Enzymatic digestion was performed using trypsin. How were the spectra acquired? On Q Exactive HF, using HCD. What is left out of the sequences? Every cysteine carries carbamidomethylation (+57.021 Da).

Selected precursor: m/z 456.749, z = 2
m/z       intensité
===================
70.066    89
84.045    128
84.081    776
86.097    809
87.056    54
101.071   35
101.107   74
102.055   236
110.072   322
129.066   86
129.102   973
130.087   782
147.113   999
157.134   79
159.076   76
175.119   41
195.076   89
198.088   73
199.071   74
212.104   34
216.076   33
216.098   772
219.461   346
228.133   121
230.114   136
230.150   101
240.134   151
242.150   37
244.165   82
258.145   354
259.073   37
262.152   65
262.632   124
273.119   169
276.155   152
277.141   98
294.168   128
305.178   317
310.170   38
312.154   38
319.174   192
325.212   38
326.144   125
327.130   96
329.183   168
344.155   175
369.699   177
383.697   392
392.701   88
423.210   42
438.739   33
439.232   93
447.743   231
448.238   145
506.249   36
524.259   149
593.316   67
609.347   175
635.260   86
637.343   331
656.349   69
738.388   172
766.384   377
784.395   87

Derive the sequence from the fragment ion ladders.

The uncharged mass of the precursor at m/z 456.749 (2+) is 911.483 Da.

Series: b; read from: N-terminus; start: a proton (1.007):
b2 294.168: +293.161 = perhaps H + R (order unknown)
b3 423.210: +129.042 = E
b4 524.259: +101.049 = T
b5 637.343: +113.084 = L/I
b6 766.384: +129.041 = E
Mass difference, last b ion to MH+ minus H2O: 128.10 = K

Together the steps give (293.161 Da)ETLEK, with each open stretch written as its mass. L stands for leucine or isoleucine, which have the same mass.

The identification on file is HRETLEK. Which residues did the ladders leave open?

HR accounts for the 293.161 gap (calc. 293.160).
Total: 911.482 Da calculated, 911.483 Da from the precursor.

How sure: near certain, 99%
Identified fragments:
84.045	immonium E-H2O
84.081	immonium K-NH3
86.097	immonium L/I
101.107	immonium K
102.055	immonium E
110.072	immonium H
129.102	y1-H2O
130.087	y1-NH3
147.113	y1
258.145	y2-H2O
262.632	b4++
276.155	y2
277.141	b2-NH3
294.168	b2
310.170	y5++
319.174	b5++
383.697	b6++
423.210	b3
447.743	p-H2O++
448.238	p-NH3++
506.249	b4-H2O
524.259	b4
609.347	a5
637.343	b5
738.388	a6
766.384	b6